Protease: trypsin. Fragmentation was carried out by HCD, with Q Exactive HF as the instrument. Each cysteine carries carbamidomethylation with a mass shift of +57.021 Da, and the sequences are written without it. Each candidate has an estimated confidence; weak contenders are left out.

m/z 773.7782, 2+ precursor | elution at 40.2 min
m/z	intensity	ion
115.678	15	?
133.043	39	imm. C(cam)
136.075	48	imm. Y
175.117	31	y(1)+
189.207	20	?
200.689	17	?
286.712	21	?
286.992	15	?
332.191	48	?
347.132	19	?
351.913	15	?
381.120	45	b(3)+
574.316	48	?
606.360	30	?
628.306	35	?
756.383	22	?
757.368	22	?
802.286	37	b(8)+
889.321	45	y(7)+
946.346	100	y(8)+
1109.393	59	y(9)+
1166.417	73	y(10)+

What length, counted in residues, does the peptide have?
The peptide is 13 residues long.

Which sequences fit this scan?
YGCGYGSGCCSYR (confidence 99%)

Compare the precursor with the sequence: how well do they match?
Calculated m/z 773.7790 implies an error of -1.1 ppm.